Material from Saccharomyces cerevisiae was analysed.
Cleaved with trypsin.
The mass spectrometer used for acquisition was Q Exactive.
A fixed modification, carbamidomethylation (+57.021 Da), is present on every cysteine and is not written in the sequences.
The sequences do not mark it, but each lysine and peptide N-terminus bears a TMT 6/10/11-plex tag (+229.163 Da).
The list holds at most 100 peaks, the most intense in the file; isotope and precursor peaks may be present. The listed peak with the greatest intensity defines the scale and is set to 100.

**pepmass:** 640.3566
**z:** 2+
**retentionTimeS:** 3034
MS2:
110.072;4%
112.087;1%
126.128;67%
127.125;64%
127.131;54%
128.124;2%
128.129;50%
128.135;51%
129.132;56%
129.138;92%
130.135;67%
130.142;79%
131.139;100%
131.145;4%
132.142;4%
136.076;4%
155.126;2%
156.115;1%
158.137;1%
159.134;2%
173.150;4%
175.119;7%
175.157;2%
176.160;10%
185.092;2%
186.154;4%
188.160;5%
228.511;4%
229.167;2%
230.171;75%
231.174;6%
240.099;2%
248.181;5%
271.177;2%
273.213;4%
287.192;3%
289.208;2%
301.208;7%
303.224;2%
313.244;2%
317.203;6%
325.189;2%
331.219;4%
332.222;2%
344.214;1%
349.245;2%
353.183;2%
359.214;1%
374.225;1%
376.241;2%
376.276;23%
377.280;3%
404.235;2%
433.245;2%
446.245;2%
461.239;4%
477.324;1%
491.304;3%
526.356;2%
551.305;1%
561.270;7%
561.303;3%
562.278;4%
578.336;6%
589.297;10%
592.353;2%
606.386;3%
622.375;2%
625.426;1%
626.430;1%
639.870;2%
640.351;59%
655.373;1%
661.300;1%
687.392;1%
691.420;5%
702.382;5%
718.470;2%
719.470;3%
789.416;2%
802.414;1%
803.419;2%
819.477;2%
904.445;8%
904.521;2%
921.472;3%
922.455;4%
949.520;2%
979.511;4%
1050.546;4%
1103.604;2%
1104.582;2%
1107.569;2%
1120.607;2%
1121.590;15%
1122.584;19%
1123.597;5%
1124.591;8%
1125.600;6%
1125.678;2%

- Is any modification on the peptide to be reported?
  No, nothing to report.

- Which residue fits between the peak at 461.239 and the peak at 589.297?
  The observed gap, 128.058, agrees with the residue mass of glutamine (Q), 128.059.

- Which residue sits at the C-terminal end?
  That is lysine (K).

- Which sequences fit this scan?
  ACQISDK
Probability: 0.99

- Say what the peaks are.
  y1 (376.28), y2 (491.30), y3 (578.34), y4 (691.42), y5 (819.48), y6 (979.51), b1 (301.21), b2 (461.24), b3 (589.30), b4 (702.38), b5 (789.42), b6 (904.45), a1 (273.21), a2 (433.25), a3 (561.30), tag ion (230.17), tag reporter (126.13), tag reporter (127.13), tag reporter (127.13), tag reporter (128.12), tag reporter (128.13), tag reporter (128.14), tag reporter (129.13), tag reporter (129.14), tag reporter (130.14), tag reporter (130.14), tag reporter (131.14), tag reporter (131.15), tag reporter isotope (132.14), tag ion isotope (231.17), y1 isotope (377.28)

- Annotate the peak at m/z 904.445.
  That peak, m/z 904.445, is b6: the first 6 residues (ACQISD), charge 1+.

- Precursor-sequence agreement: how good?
  Compared with the calculated m/z (640.3577), the error amounts to -1.7 ppm.

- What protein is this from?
  Uncharacterized peptidase YFR006W (YFR006W, P43590), residues 243 to 249.

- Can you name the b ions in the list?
  b1, b2, b3, b4, b5 and b6.